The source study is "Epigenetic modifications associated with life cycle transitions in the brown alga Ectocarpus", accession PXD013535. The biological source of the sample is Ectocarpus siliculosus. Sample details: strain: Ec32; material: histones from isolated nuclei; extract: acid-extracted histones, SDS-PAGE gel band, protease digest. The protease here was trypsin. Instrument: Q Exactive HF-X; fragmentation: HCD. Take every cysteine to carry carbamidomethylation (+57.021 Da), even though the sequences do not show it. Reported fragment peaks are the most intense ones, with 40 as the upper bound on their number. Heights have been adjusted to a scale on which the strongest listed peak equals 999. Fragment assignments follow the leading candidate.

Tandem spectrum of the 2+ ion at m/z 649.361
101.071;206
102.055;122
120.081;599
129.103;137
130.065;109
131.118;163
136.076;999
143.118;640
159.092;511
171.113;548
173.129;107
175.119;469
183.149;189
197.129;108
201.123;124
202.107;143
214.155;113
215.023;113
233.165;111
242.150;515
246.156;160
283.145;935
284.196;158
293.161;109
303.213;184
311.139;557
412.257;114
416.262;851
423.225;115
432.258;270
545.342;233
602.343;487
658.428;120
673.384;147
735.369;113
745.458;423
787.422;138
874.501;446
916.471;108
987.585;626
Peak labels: 136.076 = immonium Y, 283.145 = a2, 143.118 = LG-CO internal, 987.585 = y9, 120.081 = immonium F, 311.139 = b2, 171.113 = LG internal, 175.119 = y1, 874.501 = y8, 745.458 = y7, 432.258 = y4, 545.342 = y5, 284.196 = LLG internal, 201.123 = SL internal, 102.055 = immonium E, 658.428 = y6, 735.369 = b6-H2O, 173.129 = SL-CO internal
Peptide: YFLESLLGTVR [99%]
Mods: none; Calculated monoisotopic mass: 1296.7078 Da; Intensity explained: 61%; Protein match: CSN8/PSMD8/EIF3K domain-containing protein (Esi_0074_0060, D8LSK6); Protein positions: 173-183; Precursor neutral mass: 1296.707 Da; Stretches of unproven order: Y1-F2, G8-V10